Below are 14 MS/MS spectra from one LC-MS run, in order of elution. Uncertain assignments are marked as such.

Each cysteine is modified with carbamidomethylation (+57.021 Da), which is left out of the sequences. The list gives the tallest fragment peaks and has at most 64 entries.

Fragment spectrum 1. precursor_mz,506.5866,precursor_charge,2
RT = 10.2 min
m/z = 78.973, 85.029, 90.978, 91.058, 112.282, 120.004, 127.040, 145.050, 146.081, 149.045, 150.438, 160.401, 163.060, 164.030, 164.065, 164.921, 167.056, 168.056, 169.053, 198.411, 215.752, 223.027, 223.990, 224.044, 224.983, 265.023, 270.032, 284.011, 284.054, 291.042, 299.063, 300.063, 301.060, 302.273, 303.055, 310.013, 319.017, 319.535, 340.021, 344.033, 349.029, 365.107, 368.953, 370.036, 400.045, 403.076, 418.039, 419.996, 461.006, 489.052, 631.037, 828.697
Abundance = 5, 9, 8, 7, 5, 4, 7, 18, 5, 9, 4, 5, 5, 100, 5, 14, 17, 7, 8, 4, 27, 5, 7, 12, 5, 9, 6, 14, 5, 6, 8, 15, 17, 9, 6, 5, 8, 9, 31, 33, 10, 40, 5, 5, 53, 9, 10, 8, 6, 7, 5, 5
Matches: unknown

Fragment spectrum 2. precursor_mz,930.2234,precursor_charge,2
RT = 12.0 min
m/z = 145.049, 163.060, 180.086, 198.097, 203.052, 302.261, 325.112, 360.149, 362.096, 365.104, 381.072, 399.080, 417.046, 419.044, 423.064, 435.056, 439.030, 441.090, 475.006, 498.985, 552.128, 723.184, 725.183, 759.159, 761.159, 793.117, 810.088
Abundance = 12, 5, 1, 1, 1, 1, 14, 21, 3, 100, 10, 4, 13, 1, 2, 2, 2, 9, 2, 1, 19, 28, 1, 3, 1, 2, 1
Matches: none found

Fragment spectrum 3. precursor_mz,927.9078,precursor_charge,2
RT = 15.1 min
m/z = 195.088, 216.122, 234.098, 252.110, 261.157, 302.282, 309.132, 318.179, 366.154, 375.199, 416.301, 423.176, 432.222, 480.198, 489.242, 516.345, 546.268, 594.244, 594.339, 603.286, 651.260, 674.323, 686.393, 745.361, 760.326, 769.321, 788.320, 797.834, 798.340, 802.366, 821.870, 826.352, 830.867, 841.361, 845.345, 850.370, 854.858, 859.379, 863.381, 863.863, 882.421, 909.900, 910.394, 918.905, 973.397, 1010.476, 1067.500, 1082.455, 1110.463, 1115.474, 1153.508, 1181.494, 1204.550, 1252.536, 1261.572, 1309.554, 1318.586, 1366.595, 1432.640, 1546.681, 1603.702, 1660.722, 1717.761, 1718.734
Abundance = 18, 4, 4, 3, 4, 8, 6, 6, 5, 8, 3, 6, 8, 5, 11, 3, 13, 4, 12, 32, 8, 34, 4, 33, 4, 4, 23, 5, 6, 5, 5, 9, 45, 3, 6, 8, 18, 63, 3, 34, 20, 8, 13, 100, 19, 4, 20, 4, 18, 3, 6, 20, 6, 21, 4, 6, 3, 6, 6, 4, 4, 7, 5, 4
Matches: no reliable match

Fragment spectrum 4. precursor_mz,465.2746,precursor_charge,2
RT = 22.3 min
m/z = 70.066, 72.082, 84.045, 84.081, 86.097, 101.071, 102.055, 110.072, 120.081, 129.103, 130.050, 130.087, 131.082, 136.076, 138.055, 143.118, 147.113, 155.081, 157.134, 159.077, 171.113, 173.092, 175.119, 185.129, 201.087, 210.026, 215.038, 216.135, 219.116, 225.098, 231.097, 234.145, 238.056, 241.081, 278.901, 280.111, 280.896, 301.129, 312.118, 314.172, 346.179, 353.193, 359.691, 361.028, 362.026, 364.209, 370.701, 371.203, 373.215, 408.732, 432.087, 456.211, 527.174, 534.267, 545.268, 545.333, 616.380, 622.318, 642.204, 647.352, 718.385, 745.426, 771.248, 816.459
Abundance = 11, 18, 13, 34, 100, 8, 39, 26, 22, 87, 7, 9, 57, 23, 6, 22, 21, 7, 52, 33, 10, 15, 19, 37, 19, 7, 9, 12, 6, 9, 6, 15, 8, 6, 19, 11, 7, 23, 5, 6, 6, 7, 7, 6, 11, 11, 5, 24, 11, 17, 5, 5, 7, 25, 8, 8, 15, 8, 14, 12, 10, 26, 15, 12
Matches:
1. LAEAIREK | medium, 75%
2. none of these | very low, 25%
Peak labels:
imm(E-H2O) 84.05
imm(K-NH3) 84.08
imm(L/I) 86.10
imm(E) 102.06
y1-H2O 129.10
y1-NH3 130.09
y1 147.11
a2 157.13
b2 185.13
b3 314.17
y6-H2O 2+ 364.21
y6 2+ 373.22
y7 2+ 408.73
y5 616.38
y6 745.43
y7 816.46

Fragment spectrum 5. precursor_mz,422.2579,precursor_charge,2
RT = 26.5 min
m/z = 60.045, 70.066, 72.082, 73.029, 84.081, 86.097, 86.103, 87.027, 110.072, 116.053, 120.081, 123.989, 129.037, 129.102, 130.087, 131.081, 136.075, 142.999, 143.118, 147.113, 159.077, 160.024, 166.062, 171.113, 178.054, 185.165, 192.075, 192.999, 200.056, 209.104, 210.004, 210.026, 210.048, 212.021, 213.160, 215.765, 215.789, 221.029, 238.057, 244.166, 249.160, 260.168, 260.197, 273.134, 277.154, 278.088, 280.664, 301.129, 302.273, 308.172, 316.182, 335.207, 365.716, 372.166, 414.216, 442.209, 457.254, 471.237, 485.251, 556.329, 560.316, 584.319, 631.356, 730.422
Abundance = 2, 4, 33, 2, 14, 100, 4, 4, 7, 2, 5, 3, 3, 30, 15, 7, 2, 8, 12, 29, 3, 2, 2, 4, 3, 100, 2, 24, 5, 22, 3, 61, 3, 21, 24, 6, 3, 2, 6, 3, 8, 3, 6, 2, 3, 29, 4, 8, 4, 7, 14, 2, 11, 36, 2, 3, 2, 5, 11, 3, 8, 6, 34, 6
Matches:
1. LVAHYLK | low, 55%
2. none of these | low, 45%
Peak labels:
imm(V) 72.08
imm(K-NH3) 84.08
imm(L/I) 86.10
imm(H) 110.07
y1-H2O 129.10
y1-NH3 130.09
imm(Y) 136.08
int(VA-CO) 143.12
y1 147.11
int(VA) 171.11
a2 185.17
int(AH) 209.10
b2 213.16
int(YL-CO) 249.16
y2 260.20
int(HY-CO) 273.13
int(YL) 277.15
y4 2+ 280.66
int(HY) 301.13
int(VAH) 308.17
y5 2+ 316.18
y6 2+ 365.72
int(AHY) 372.17
int(HYL) 414.22
int(VAHY) 471.24
int(AHYL) 485.25
y4 560.32
b5 584.32
y5 631.36
y6 730.42

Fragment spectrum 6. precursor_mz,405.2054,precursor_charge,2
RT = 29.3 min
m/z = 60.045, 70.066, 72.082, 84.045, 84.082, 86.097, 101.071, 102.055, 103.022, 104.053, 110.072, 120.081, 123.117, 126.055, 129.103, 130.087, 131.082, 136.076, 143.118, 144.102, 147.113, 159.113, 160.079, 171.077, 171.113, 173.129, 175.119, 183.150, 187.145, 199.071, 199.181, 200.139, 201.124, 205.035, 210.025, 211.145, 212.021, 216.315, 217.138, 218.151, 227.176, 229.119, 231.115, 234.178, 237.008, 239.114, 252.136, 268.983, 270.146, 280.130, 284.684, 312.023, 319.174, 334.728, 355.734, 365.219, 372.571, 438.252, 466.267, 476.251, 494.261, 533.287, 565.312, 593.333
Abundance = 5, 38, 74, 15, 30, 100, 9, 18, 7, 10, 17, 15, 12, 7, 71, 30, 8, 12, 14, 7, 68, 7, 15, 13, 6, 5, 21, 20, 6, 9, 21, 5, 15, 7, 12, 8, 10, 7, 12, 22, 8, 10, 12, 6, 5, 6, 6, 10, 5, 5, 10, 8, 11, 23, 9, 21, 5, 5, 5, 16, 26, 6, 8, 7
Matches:
1. ESVEFAK | fairly high, 95%
Peak labels:
imm(S) 60.05
imm(V) 72.08
imm(E-H2O) 84.05
imm(K-NH3) 84.08
a1 102.06
imm(F) 120.08
y1-H2O 129.10
y1-NH3 130.09
y1 147.11
b2-H2O 199.07
y2-H2O 200.14
y2-NH3 201.12
y2 218.15
y3 365.22
y4-H2O 476.25
y4 494.26
y5 593.33

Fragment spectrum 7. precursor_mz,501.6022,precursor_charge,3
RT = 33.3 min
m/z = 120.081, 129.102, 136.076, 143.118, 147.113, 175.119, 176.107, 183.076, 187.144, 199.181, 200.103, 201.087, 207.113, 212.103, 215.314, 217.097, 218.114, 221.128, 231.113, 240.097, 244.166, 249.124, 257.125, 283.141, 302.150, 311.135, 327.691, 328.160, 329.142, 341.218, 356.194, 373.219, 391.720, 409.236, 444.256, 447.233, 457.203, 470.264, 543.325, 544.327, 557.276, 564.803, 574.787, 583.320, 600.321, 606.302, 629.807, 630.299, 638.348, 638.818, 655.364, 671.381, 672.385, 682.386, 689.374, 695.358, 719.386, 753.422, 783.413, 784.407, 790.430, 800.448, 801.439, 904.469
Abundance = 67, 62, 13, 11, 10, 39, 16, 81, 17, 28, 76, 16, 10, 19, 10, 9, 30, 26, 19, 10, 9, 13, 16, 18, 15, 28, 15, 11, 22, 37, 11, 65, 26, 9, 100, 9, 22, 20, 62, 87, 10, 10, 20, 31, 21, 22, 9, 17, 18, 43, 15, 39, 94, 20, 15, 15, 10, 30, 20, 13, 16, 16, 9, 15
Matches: not identified

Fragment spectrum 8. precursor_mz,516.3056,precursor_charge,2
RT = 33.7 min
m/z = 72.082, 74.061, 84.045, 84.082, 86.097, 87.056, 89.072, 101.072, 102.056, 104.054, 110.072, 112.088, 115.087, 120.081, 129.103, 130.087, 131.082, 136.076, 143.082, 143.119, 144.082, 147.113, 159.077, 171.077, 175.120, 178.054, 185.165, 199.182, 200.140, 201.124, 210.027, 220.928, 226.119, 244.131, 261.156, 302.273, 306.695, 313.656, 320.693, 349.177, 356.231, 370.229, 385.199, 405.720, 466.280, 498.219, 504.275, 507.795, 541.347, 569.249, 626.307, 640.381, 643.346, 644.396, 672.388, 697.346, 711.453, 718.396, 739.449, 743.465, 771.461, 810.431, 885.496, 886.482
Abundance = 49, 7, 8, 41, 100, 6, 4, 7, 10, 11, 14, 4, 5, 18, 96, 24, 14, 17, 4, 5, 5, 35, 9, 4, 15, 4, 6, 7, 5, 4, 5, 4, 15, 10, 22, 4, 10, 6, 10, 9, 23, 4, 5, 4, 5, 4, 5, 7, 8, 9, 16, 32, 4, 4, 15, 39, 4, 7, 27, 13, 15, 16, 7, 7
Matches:
1. RGLITMVNK | medium, 65%
2. none of these | very low, 35%
Peak labels:
imm(V) 72.08
imm(T) 74.06
imm(K-NH3) 84.08
imm(L/I) 86.10
imm(N) 87.06
imm(M) 104.05
imm(R-NH3) 112.09
y1-H2O 129.10
y1-NH3 130.09
y1 147.11
y2-NH3 244.13
y2 261.16
precursor-NH3 2+ 507.80
b5 541.35
a6 644.40
b6 672.39
a7 743.47
b7 771.46
b8 885.50
Apparently also in the isolation window: LLRQEVIACYRK, 3+, precursor 516.96. Ions: y3 466.28, y4 626.31, b5 640.38, y5 697.35, b6 739.45, y6 810.43

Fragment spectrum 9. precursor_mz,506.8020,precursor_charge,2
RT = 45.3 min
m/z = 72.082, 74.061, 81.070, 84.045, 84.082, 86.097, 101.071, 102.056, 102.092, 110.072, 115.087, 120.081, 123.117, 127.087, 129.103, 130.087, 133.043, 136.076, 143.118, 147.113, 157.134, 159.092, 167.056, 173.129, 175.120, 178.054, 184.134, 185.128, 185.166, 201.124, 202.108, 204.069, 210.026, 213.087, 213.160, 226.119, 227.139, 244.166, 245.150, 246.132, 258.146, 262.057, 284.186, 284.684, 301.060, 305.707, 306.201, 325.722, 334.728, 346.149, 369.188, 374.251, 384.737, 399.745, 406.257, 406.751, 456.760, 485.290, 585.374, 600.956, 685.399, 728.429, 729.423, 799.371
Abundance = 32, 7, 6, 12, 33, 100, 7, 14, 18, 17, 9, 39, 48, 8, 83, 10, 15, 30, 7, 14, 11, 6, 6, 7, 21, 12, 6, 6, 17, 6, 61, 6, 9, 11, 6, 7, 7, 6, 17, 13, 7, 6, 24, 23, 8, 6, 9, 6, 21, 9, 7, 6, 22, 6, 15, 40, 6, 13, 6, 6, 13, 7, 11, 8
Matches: unassigned

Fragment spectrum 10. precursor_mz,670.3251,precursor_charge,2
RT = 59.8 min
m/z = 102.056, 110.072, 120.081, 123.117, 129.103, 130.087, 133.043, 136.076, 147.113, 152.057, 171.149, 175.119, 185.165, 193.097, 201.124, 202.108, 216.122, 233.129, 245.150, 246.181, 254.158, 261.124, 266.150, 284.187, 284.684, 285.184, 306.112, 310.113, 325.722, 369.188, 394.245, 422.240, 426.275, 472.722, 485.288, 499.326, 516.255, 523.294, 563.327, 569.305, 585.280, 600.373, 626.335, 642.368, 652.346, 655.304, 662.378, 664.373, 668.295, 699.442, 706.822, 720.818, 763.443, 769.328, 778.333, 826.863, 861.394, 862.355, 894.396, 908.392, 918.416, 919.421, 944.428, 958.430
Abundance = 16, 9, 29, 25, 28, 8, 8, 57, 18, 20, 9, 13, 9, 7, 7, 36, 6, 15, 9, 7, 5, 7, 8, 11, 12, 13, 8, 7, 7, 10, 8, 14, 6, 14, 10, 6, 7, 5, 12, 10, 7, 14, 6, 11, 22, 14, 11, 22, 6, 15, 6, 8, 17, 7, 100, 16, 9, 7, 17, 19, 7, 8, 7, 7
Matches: no reliable match

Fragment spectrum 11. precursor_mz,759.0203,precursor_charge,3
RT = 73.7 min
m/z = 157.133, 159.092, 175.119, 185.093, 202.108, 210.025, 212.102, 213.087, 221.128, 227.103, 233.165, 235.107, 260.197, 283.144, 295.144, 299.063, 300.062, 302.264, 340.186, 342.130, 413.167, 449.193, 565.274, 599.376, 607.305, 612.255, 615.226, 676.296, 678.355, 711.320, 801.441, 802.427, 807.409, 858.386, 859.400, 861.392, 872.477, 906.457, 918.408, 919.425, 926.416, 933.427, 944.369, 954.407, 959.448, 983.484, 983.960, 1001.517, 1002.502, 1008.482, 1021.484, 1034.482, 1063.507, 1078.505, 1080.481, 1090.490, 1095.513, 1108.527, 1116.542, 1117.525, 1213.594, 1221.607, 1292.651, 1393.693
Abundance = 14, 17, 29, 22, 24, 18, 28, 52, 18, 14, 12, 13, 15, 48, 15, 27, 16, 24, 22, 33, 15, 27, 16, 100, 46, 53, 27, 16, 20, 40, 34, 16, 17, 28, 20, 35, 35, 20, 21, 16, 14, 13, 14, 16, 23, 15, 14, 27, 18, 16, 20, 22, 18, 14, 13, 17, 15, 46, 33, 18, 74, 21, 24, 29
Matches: no peptide assigned

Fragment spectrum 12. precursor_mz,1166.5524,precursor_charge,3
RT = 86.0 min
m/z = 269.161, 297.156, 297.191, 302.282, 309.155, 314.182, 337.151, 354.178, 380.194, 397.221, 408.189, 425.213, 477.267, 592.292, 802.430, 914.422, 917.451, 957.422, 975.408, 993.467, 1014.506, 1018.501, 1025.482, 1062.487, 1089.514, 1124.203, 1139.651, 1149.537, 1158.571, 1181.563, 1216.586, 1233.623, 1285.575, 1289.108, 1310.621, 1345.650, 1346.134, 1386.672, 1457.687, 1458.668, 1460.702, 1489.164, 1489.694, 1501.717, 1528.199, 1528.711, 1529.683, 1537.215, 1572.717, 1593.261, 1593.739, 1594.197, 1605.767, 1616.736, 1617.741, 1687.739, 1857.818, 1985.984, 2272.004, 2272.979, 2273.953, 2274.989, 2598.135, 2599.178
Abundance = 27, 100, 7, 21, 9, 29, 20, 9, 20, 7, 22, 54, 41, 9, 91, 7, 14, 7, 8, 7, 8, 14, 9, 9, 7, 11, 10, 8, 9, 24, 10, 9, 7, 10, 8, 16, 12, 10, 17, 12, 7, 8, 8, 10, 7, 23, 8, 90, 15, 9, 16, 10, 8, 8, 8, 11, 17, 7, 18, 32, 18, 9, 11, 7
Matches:
1. AGPAQPGDDLGSGFELKGIDDFEYTDPIDGSVSK | fairly high, 90%
Peak labels:
a4 269.16
b4 297.16
int(GPAQ) 354.18
a5 397.22
b5-NH3 408.19
b5 425.21
y5 477.27
y6 592.29
y8 802.43
y9 917.45
y18 2+ 993.47
y10 1018.50
y11 1181.56
y22 2+ 1216.59
y12 1310.62
y13 1457.69
y29-H2O 2+ 1528.20
y29-NH3 2+ 1528.71
y29 2+ 1537.22
y14 1572.72
y15 1687.74
y17 1857.82

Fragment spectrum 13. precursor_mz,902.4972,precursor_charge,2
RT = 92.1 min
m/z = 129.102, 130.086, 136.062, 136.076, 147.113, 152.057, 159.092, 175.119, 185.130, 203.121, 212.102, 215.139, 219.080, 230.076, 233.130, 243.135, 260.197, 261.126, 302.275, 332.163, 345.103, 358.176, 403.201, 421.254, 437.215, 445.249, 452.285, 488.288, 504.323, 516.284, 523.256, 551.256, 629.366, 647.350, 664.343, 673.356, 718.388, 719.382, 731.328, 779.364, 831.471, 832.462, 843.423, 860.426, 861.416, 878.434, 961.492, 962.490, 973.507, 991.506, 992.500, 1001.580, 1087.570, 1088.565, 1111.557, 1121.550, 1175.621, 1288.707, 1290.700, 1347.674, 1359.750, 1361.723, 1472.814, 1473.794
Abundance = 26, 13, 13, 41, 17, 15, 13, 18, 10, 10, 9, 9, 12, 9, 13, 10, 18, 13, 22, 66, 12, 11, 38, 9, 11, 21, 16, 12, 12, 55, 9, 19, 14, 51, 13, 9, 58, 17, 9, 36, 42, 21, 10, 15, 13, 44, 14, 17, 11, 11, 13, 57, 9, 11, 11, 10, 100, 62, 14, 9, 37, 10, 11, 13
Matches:
1. IAM[Oxidation]LAICGLIAPE[Methyl]FVR | low, 45%
2. IAM[Oxidation]LAICGLIAPEFVR[Methyl] | very low, 5%
3. none of these | low, 50%
Peak labels (best match):
y1 175.12
b2 185.13
b3 332.16
int(AM[Oxidation]LA) 403.20
y3 421.25
b4 445.25
b5-CH4SO 452.29
a5 488.29
b5 516.28
b6 629.37
y10 1175.62
y11 1288.71
y12 1359.75
y13 1472.81

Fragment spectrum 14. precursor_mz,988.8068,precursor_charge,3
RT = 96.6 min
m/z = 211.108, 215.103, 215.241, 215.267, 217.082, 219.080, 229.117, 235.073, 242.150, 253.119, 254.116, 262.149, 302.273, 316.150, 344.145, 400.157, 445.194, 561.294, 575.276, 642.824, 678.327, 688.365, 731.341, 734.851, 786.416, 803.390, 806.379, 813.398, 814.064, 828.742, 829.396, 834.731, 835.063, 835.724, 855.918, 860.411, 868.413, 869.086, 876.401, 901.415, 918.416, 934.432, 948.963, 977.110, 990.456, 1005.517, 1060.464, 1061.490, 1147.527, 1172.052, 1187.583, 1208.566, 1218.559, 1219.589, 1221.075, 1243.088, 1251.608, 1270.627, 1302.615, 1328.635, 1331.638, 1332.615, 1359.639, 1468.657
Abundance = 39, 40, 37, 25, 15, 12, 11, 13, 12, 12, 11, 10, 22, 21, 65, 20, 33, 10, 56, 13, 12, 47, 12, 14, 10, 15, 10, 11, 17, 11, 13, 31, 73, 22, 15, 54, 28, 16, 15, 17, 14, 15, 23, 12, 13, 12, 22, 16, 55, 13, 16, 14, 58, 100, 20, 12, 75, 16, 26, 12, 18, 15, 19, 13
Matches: not identified

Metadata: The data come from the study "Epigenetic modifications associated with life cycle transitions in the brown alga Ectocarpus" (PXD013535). The sample material stems from Ectocarpus siliculosus. Digestion of the proteins employed trypsin. Fragment spectra were generated by HCD and measured on Q Exactive HF-X.